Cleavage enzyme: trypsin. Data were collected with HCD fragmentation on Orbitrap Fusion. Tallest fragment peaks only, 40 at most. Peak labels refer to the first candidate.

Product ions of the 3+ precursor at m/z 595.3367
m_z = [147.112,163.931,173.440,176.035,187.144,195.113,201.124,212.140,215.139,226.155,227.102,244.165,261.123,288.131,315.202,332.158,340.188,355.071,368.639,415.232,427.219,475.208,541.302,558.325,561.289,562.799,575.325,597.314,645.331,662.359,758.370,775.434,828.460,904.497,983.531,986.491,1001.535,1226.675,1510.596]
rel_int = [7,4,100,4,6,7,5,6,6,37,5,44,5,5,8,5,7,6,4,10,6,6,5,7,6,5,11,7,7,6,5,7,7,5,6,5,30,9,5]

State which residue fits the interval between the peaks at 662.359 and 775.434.
A residue mass of 113.084, that of leucine or isoleucine (L/I), matches the observed gap of 113.075.

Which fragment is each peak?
[(147.112, "y1+"), (244.165, "y2+"), (315.202, "y3+"), (575.325, "y5+"), (662.359, "y6+"), (775.434, "y7+"), (1001.535, "y9+"), (1226.675, "y11+"), (828.460, "y15++"), (558.325, "b5+"), (226.155, "y2-H2O+"), (645.331, "y6-NH3+"), (983.531, "y9-H2O+"), (212.140, "b2-H2O+"), (541.302, "b5-NH3+"), (332.158, "internal-PYA"), (340.188, "internal-PEL"), (427.219, "internal-PELS")]

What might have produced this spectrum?
KTISQPKPELSPYAPK
Posterior probability: 0.99

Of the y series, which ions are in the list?
y1, y2, y3, y5, y6, y7, y9, y11 and y15.